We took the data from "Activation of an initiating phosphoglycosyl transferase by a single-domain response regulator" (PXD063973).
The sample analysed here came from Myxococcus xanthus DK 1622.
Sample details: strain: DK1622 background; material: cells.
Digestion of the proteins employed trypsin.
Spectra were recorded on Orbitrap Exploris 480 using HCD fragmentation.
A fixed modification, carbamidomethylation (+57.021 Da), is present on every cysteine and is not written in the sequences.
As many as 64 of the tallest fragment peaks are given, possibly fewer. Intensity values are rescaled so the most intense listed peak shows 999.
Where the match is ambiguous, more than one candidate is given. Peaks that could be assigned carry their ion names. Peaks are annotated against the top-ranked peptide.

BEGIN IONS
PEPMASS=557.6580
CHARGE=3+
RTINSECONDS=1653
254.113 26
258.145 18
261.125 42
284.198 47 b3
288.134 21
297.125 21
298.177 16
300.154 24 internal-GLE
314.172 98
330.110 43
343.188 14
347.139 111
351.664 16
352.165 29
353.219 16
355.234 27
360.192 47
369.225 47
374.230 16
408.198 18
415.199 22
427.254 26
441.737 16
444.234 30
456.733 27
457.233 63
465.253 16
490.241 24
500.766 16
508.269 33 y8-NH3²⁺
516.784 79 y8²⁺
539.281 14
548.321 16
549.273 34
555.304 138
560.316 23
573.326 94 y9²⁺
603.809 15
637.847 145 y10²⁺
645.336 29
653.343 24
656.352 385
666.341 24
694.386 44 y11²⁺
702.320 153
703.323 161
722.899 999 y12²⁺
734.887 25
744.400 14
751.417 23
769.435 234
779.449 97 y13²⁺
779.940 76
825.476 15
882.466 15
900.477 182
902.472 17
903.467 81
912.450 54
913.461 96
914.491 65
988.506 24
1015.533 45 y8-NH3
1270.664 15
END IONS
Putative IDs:
- LIGLEIPERAQYIR | 0.90
Elemental formula: C76H127N21O21
Calculated monoisotopic mass: 1669.9515 Da
Error: +0.4 ppm
Explained intensity: 36%
Cleavages seen: 6 of 13
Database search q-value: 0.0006
Protein match: NADH-quinone oxidoreductase subunit D (nuoD, Q1D8S7)
Location: 110-123
Protein's organism: Myxococcus xanthus